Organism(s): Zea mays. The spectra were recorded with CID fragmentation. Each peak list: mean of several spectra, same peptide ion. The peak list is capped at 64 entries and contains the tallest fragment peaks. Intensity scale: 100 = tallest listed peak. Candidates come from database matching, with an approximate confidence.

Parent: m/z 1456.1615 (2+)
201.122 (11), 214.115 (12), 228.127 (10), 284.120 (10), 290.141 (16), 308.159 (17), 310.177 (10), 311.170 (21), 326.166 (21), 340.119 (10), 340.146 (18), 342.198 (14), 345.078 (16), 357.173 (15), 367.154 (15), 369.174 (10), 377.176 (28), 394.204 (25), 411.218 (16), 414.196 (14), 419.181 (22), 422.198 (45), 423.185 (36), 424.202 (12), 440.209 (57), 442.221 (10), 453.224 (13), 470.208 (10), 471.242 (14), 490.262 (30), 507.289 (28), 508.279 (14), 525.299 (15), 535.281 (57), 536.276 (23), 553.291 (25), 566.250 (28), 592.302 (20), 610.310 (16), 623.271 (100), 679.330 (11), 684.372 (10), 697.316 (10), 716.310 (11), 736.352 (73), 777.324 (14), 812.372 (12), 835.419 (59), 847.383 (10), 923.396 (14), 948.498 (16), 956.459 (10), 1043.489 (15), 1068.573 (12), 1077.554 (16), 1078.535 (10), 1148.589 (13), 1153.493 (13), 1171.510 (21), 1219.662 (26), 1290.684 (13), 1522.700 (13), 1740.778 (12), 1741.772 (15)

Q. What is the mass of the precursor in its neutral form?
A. 2910.308 Da, the result of (m/z minus 1.00728) times 2.

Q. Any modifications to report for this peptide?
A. No, nothing to report.

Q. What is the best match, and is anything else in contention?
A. EPVNIGSDEMVSMNEMAEIVLGFEDR
Conf.: 99%

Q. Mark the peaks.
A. int. VN = 214.115, int. NI = 228.127, y_2 = 290.141, b_3-H2O = 308.159, int. PVN = 311.170, b_3 = 326.166, int. EIV = 342.198, y_3 = 419.181, b_4-H2O = 422.198, b_4-NH3 = 423.185, b_4 = 440.209, a_5 = 525.299, b_5-H2O = 535.281, b_5-H2O 13C = 536.276, b_5 = 553.291, y_4 = 566.250, b_6-H2O = 592.302, b_6 = 610.310, y_5 = 623.271, b_7-H2O = 679.330, y_6 = 736.352, b_8 = 812.372, y_7 = 835.419, b_9-H2O = 923.396, y_8 = 948.498, y_9 = 1077.554, y_10 = 1148.589, b_11-H2O = 1153.493, b_11 = 1171.510, y_13 = 1522.700, y_15 = 1740.778, y_15 13C = 1741.772

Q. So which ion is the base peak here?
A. m/z 623.271 is y_5: the last 5 residues (GFEDR), charge 1+.

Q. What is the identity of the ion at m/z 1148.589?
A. The annotation at m/z 1148.589 is y_10, which stands for the last 10 residues (AEIVLGFEDR), charge 1+.